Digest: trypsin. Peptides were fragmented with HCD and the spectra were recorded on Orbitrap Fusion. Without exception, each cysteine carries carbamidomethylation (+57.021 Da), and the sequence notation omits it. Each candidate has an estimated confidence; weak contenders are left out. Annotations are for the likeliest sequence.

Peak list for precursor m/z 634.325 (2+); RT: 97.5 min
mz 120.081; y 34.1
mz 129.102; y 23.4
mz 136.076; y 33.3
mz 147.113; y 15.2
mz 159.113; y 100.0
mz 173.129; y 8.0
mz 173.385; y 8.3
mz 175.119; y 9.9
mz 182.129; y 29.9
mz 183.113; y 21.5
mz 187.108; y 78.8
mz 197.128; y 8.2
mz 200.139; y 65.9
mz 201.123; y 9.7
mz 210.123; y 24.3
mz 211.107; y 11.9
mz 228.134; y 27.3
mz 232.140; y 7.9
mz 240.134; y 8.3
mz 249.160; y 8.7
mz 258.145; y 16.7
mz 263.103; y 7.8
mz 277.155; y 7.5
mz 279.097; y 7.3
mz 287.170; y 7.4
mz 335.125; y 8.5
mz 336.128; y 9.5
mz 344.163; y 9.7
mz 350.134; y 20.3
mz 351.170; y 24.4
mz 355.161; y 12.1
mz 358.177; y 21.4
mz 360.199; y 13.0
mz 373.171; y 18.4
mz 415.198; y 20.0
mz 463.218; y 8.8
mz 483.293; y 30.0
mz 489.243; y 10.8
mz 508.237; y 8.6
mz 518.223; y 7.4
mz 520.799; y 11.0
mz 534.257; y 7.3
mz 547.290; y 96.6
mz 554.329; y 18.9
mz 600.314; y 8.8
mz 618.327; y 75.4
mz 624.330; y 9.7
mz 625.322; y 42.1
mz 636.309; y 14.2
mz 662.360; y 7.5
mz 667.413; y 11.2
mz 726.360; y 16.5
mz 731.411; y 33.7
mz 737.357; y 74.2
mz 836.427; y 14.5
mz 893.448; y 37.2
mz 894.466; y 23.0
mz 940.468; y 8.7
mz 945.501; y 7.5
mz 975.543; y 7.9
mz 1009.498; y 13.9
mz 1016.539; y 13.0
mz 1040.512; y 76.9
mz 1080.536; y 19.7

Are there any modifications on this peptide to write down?
No modifications to list.

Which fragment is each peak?
y1 +R 175.119
y2 +G 232.140
y3 +Q 360.199
y4 +E 489.243
y5 +F 636.309
y6 +T 737.357
y7 +V 836.427
y8 +G 893.448
y9 +F 1040.512
b2 +QV 228.134
b2-18 210.123
b2-17 211.107
b3-17 358.177
b4-17 415.198
a2 200.139
p-18^2 625.322
int. GVT-18 240.134
int. GVT 258.145
immonium F 120.081

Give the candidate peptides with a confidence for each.
1) QVFGVTFEQGR (99%)

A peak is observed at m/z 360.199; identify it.
m/z 360.199 is due to y3, that is, the last 3 residues (QGR), charge 1+.

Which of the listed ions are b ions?
b2.